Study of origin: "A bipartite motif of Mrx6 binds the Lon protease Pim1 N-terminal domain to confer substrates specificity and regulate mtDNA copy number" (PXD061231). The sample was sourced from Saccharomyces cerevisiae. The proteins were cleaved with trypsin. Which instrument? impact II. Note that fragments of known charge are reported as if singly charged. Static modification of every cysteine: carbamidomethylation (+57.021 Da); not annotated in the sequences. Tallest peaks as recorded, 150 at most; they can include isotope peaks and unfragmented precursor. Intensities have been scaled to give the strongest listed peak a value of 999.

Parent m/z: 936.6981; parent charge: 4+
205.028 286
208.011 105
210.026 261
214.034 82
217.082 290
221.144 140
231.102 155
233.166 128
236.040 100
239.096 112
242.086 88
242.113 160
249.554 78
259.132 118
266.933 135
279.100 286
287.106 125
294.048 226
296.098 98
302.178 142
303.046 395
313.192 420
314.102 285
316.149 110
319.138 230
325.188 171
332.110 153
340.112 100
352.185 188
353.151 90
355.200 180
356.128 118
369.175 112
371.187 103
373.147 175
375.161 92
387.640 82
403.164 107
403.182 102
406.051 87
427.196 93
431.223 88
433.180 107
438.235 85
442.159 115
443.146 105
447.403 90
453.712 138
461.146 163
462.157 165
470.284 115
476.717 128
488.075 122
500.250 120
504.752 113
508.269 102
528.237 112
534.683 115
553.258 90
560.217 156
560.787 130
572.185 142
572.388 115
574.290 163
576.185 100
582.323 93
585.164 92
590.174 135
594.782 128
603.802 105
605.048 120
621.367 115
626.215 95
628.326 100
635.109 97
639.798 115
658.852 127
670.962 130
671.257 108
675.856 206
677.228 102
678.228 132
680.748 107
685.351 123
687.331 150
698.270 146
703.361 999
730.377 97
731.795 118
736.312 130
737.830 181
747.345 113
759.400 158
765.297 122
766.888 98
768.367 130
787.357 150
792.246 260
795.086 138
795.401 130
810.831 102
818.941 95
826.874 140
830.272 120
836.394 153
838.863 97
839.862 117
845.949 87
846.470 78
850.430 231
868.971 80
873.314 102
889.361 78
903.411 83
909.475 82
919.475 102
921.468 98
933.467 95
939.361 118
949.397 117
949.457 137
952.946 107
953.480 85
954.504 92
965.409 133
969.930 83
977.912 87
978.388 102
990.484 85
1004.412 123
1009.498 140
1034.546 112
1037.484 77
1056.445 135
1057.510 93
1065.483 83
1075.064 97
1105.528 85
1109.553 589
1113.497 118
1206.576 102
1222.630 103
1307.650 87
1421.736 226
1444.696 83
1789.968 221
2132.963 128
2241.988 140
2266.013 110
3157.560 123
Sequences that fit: {"N[Deamidated]SEEDTDVITDKNDVYDVGVLAQITSAFPSKDEK": "90%"}
Precursor mass error: +1.3 ppm; Cleavages seen: 17 of 33; Taxon: Saccharomyces cerevisiae; Order not shown by the fragments: N1-E3, V8-I9, T10-V15, Y16-D17, G19-L21, P29-K34
Assigned peaks:
- 259.132: y2-NH3
- 314.102: b3-H2O
- 316.149: internal-TDV
- 332.110: b3
- 352.185: y6 2+
- 443.146: b4-H2O
- 461.146: b4
- 504.752: y9 2+
- 576.185: b5
- 675.856: y12 2+
- 677.228: b6
- 685.351: y6-H2O
- 703.361: y6
- 759.400: y14-NH3 2+
- 792.246: b7
- 838.863: b15 2+
- 845.949: y16 2+
- 850.430: y7
- 873.314: b8-H2O
- 921.468: y8
- 977.912: b17 2+
- 990.484: y9-H2O
- 1004.412: b9
- 1034.546: y19 2+
- 1075.064: y20-H2O 2+
- 1109.553: y10
- 1222.630: y11
- 1421.736: y13
- 1789.968: y17